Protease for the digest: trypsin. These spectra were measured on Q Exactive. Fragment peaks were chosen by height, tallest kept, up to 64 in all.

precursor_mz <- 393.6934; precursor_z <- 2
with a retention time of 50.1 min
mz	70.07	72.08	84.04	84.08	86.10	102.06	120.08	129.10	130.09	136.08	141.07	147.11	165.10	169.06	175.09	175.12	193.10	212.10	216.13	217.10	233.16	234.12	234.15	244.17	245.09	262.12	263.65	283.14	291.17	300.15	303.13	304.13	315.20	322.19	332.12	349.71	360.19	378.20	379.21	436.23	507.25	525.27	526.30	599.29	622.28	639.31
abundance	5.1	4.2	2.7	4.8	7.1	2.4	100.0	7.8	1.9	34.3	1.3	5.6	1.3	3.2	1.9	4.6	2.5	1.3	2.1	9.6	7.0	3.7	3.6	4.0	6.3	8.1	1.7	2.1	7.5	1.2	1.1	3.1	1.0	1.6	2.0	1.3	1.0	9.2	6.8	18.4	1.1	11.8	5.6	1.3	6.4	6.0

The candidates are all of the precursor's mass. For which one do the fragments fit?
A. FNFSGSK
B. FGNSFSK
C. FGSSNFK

The answer is A. Tally of matched b and y ions: 7 for A, 3 for B and 2 for C.

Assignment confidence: 0.99
Fragment assignments:
- 147.11: y1
- 234.15: y2
- 291.17: y3
- 378.20: y4
- 525.27: y5
- 639.31: y6
- 262.12: b2
- 129.10: y1-18
- 130.09: y1-17
- 216.13: y2-18
- 360.19: y4-18
- 507.25: y5-18
- 622.28: y6-17
- 245.09: b2-17
- 234.12: a2
- 84.08: imm(K-17)
- 120.08: imm(F)